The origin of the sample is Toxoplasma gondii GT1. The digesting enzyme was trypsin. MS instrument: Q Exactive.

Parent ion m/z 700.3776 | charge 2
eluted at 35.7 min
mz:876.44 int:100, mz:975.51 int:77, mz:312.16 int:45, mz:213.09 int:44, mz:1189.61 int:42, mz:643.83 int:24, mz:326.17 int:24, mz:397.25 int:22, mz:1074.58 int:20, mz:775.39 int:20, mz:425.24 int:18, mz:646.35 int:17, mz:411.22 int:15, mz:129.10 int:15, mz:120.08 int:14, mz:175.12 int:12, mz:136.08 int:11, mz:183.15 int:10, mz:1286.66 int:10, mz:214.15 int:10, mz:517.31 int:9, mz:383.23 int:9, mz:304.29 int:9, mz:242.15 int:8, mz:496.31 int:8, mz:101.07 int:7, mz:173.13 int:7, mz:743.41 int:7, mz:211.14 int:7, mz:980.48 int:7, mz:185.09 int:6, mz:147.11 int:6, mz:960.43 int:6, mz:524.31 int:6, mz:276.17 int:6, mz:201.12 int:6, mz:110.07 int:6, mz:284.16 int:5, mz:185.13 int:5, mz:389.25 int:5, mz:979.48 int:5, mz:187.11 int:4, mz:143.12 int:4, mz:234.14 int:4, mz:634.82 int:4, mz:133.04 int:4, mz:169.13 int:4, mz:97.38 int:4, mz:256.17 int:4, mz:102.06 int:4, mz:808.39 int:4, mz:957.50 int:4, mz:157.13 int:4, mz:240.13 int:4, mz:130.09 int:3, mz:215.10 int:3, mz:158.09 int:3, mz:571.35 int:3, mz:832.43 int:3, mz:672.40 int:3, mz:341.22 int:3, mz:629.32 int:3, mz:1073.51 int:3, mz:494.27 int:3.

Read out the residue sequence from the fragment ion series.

The precursor sits at m/z 700.3776 with charge 2+, so the neutral mass is 1398.741 Da.

The y-ion series, read from the C-terminus, with a start of 19.018 (water plus a proton):
y1 175.12: +156.10 = R
y2 276.17: +101.05 = T
y3 389.25: +113.08 = L/I
y4 517.31: +128.06 = Q
y5 646.35: +129.04 = E
y6 775.39: +129.04 = E
y7 876.44: +101.05 = T
y8 975.51: +99.07 = V
y9 1074.58: +99.07 = V
y10 1189.61: +115.03 = D
y11 1286.66: +97.05 = P
Delta mass, final y ion to intact peptide (MH+): 113.09 = L/I

b ions read from the N-terminal end; the starting point is a proton (1.007):
b2 211.14: +210.13 = tentatively L/I + P, order unknown
b3 326.17: +115.03 = D
b4 425.24: +99.07 = V
b5 524.31: +99.07 = V

Peptide matched to the spectrum: LPDVVTEEQLTR, computed mass 1398.735 Da. These steps cannot tell L from I.

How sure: very high, 99%
Annotated peaks:
| m/z | ion |
|---|---|
| 876.44 | y7 |
| 975.51 | y8 |
| 312.16 | int. PDV |
| 213.09 | int. PD |
| 1189.61 | y10 |
| 643.83 | y11(2+) |
| 326.17 | b3 |
| 397.25 | a4 |
| 1074.58 | y9 |
| 775.39 | y6 |
| 425.24 | b4 |
| 646.35 | y5 |
| 411.22 | int. PDVV |
| 175.12 | y1 |
| 183.15 | a2 |
| 1286.66 | y11 |
| 214.15 | int. QL-CO |
| 517.31 | y4 |
| 242.15 | int. QL |
| 496.31 | a5 |
| 101.07 | immonium Q |
| 173.13 | int. VT-CO |
| 211.14 | b2 |
| 185.09 | int. PD-CO |
| 524.31 | b5 |
| 276.17 | y2 |
| 201.12 | int. VT |
| 389.25 | y3 |
| 187.11 | int. DV-CO |
| 634.82 | y11-H2O(2+) |
| 102.06 | immonium E |
| 957.50 | y8-H2O |
| 215.10 | int. DV |
| 158.09 | y1-NH3 |
| 629.32 | y5-NH3 |